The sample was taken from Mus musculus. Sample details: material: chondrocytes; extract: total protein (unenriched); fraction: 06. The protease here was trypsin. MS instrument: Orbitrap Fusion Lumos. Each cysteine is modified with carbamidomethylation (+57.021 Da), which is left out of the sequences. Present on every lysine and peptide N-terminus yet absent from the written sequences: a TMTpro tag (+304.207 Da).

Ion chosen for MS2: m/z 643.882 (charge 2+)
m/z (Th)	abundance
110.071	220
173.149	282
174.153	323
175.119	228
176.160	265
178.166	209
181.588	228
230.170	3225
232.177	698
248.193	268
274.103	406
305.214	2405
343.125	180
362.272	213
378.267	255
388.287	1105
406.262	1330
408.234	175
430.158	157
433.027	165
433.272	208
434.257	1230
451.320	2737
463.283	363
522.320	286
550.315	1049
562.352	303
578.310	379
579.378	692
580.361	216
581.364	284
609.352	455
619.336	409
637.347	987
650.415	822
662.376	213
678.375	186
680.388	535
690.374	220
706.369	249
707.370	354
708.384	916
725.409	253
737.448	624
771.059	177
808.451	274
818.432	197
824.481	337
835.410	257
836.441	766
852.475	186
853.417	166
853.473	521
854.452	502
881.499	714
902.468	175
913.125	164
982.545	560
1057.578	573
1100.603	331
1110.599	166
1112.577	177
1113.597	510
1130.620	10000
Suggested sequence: TGSSAQK (prob. 0.99)
Calculated mass: 1285.7487 Da
Explained intensity: 39%
Order not shown by the fragments: none
Labelled peaks: 451.320 is y1+, 305.214 is intact tag, 406.262 is b1+, 550.315 is b3+, 637.347 is b4+, 708.384 is b5+, 650.415 is y3+, 836.441 is b6+, 881.499 is y6+, 579.378 is y2+, 737.448 is y4+, 680.388 is a5+, 609.352 is a4+, 619.336 is b4-H2O+, 463.283 is b2+, 824.481 is y5+, 562.352 is y2-NH3+, 522.320 is a3+, 808.451 is a6+, 378.267 is a1+, 690.374 is b5-H2O+, 818.432 is b6-H2O+